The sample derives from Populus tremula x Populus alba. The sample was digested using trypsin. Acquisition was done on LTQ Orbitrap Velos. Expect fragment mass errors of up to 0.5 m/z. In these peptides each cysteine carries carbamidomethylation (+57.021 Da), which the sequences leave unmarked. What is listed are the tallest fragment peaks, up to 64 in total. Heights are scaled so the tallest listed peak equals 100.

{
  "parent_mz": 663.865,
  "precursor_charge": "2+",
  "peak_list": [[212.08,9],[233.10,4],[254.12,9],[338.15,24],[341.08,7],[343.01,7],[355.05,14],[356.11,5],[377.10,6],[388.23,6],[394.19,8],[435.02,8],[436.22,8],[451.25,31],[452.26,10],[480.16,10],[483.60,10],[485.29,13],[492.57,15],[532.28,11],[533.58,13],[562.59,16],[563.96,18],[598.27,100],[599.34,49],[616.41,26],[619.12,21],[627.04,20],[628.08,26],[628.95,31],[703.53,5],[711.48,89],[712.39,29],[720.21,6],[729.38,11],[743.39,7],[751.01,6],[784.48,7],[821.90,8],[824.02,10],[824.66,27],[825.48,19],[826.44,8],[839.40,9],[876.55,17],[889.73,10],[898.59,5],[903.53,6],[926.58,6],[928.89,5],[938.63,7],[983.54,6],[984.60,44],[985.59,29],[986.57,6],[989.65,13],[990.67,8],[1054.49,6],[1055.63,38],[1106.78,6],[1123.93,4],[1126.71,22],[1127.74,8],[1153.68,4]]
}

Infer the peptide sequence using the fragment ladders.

A precursor at m/z 663.865 with charge 2+ means a neutral mass of 1325.715 Da.

Reading from the C-terminal end, the y series starts at water plus a proton (19.018):
y2 338.15: +319.13 = a gap consistent with R + Y
y3 451.25: +113.10 = L/I
y4 598.27: +147.02 = F
y5 711.48: +113.21 = L/I
y6 824.66: +113.18 = L/I
y7 984.60: +159.94 = C(+57.02)
y8 1055.63: +71.03 = A
y9 1126.71: +71.08 = A
Last y ion to whole peptide (MH+): 200.01 = a gap consistent with A + E, or L/I + S, or T + V

The b ions, taken from the N-terminus, build up from a proton (1.007):
b? 616.41: +615.40 = a gap (residues unknown)
b? 729.38: +112.97 = L/I
b? 876.55: +147.17 = F
b? 989.65: +113.10 = L/I
End of the b ladder to MH+ - H2O: 319.06 = a gap consistent with R + Y

Combined: [200.01 Da]AACLLFL[319.13 Da]. These steps give only the mass of each gap. Mass does not tell L from I, so L stands for either.

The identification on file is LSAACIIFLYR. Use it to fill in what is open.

- LS: calculated 200.116, observed 200.01
- YR: calculated 319.164, observed 319.13
Total: 1325.717 Da calculated, 1325.715 Da from the precursor.

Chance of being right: 0.99
Explained peaks: 254.12 (b3-H2O) | 338.15 (y2) | 451.25 (y3) | 452.26 (y3 iso1) | 485.29 (b5-H2O) | 563.96 (y9++) | 598.27 (y4) | 599.34 (y4 iso1) | 616.41 (b6) | 711.48 (y5) | 712.39 (y5 iso1) | 729.38 (b7) | 824.66 (y6) | 876.55 (b8) | 984.60 (y7) | 985.59 (y7 iso1) | 989.65 (b9) | 990.67 (b9 iso1) | 1055.63 (y8) | 1126.71 (y9) | 1127.74 (y9 iso1)